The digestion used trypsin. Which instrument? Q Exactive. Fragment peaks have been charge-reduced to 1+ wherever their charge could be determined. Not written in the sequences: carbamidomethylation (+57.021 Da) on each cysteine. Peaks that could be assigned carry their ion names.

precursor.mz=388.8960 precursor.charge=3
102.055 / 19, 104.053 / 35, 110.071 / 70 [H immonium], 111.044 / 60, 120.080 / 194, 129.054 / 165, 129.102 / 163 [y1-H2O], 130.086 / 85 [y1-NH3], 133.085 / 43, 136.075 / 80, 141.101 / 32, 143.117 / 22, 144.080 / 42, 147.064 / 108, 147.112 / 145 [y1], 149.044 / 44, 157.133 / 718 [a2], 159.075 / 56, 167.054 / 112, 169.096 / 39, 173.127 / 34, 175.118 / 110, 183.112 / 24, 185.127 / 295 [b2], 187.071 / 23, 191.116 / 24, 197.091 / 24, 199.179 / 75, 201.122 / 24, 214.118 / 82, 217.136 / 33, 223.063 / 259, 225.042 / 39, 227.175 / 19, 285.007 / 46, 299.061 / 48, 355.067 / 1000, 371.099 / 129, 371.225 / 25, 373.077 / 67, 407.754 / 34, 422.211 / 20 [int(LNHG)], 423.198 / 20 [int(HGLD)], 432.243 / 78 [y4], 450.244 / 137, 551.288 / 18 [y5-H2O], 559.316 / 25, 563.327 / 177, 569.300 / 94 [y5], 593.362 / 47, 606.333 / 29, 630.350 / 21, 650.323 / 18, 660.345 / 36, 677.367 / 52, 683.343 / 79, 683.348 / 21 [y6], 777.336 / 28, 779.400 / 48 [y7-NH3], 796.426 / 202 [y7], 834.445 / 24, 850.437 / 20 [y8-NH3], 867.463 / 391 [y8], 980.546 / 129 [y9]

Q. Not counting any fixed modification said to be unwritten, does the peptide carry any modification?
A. Negative.

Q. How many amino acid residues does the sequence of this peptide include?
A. Peptide length = 11 residues.

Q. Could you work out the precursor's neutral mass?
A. 1163.666 Da, found by subtracting 1.00728 from the m/z and multiplying the difference by 3.

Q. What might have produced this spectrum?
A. ALLALNHGLDK
Posterior probability: 0.99
Not ruled out: -

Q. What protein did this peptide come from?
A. Stromal interaction molecule 1 (STIM1, Q13586), residues 582 to 592.

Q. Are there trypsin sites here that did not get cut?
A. Zero.